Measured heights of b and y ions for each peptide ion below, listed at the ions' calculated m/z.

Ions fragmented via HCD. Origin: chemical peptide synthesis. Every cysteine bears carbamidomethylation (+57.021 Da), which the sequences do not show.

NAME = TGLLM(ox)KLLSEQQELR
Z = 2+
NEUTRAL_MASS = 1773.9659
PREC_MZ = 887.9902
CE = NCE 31
m/z;I(rel) (%);assignment
159.08;5;b2
175.12;15;y1
272.16;51;b3
288.20;21;y2
385.24;18;b4
417.25;5;y3
532.28;15;b5
545.30;8;y4
622.35;10;y10++
660.37;13;b6
673.36;21;y5
695.87;21;y11++
752.41;21;y12++
773.46;26;b7
802.41;23;y6
808.96;8;y13++
837.47;5;y14++
886.54;15;b8
889.44;97;y7
973.58;5;b9
1002.52;100;y8
1115.61;92;y9
1243.70;51;y10
1390.74;15;y11
END

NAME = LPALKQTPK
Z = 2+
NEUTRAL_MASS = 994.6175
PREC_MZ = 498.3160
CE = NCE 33
m/z;I(rel) (%);assignment
147.11;7;y1
211.14;7;b2
244.17;12;y2
282.18;8;b3
301.19;1;y5++
345.21;5;y3
357.73;2;y6++
393.25;8;y7++
395.27;1;b4
441.77;100;y8++
473.27;5;y4
601.37;13;y5
651.42;1;b6
714.45;18;y6
752.47;2;b7
785.49;27;y7
882.54;11;y8
END

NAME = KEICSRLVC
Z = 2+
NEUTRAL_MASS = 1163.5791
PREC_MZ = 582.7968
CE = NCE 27
m/z;I(rel) (%);assignment
179.05;51;y1
258.14;11;b2
278.12;11;y2
371.23;20;b3
387.70;1;b6++
391.20;3;y3
444.24;9;b7++
454.23;4;y7++
493.78;100;b8++
518.75;3;y8++
531.26;4;b4
547.30;4;y4
618.29;1;b5
634.33;19;y5
774.39;4;b6
794.36;46;y6
887.48;5;b7
907.45;81;y7
986.55;22;b8
1036.49;76;y8
END

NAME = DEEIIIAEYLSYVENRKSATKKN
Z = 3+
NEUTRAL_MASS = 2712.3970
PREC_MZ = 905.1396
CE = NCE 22
m/z;I(rel) (%);assignment
245.08;20;b2
374.12;60;b3
487.20;60;b4
600.29;40;b5
713.37;10;b6
900.98;20;y15++
965.51;30;y16++
1001.02;90;y17++
1057.57;100;y18++
1114.11;90;y19++
1170.65;30;y20++
1235.17;10;y21++
END

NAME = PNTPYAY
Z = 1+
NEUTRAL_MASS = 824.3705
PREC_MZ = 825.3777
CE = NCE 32
m/z;I(rel) (%);assignment
182.08;7;y1
212.10;100;b2
253.12;16;y2
313.15;99;b3
410.20;6;b4
416.18;14;y3
513.23;90;y4
573.27;7;b5
614.28;23;y5
644.30;9;b6
END

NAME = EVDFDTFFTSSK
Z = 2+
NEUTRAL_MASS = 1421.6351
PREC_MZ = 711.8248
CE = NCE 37
m/z;I(rel) (%);assignment
147.11;24;y1
229.12;20;b2
234.14;45;y2
321.18;81;y3
344.15;10;b3
422.22;100;y4
569.29;85;y5
716.36;43;y6
817.41;51;y7
932.44;53;y8
1079.50;20;y9
1194.53;28;y10
END

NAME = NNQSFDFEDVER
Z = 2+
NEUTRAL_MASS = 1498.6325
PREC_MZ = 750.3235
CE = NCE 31
m/z;I(rel) (%);assignment
175.12;34;y1
229.09;39;b2
304.16;13;y2
357.15;22;b3
403.23;27;y3
444.18;8;b4
518.26;27;y4
647.30;31;y5
794.37;77;y6
909.39;100;y7
1056.46;72;y8
1143.50;95;y9
1271.55;17;y10
END

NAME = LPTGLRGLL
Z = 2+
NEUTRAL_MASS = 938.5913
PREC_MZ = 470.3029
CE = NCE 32
m/z;I(rel) (%);assignment
132.10;6;y1
211.14;9;b2
312.19;1;b3
348.21;7;b7++
365.23;1;y7++
404.76;5;b8++
413.76;96;y8++
458.31;3;y4
571.39;4;y5
628.41;48;y6
695.42;6;b7
729.46;100;y7
808.50;4;b8
826.51;42;y8
END

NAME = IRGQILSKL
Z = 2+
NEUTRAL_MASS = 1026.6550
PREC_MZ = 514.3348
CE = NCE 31
m/z;I(rel) (%);assignment
132.10;9;y1
260.20;34;y2
270.19;6;b2
347.23;27;y3
384.74;7;b7++
448.79;8;b8++
455.27;13;b4
457.79;50;y8++
460.31;7;y4
568.36;47;b5
681.44;98;b6
758.48;4;y7
768.47;100;b7
896.57;11;b8
914.58;3;y8
END